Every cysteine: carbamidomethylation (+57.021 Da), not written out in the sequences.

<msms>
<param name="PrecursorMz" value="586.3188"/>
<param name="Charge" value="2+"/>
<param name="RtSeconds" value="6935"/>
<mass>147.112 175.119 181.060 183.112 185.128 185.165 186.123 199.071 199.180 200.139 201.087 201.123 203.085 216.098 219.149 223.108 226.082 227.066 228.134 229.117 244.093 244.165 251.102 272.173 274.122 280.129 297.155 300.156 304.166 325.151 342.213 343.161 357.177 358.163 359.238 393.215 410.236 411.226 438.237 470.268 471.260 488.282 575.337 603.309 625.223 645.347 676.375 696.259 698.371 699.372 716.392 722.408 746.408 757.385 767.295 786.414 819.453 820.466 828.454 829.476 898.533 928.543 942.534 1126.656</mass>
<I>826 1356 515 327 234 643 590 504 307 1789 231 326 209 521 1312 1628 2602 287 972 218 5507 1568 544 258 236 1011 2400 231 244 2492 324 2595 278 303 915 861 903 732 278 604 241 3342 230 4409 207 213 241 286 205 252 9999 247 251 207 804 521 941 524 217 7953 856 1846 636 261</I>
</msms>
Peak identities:
175.119: y1
185.128: int. LA
201.123: int. LD-CO
216.098: a2
226.082: b2-H2O
227.066: b2-NH3
229.117: int. LD
244.093: b2
325.151: b3-H2O
342.213: y3-NH3
343.161: b3
358.163: int. LDE
359.238: y3
438.237: b4-H2O
470.268: y4-H2O
471.260: y4-NH3
488.282: y4
603.309: y5
699.372: y6-NH3
716.392: y6
829.476: y7
928.543: y8
Proposed peptides:
- ENVILDELAR, 99%
Molecular formula: C50H86N14O18; Calculated monoisotopic mass: 1170.6245 Da; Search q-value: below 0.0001; Organism: Bdellovibrio bacteriovorus; Residues whose order the peaks leave open: E1-N2, L8-A9

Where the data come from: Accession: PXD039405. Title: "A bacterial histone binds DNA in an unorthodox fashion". Sample details: organism: Bdellovibrio bacteriovorus; material: cells; extract: whole cell extract; method: Q Exactive, HCD, 120 min gradient. Digestion of the proteins employed trypsin. Dissociation method: HCD.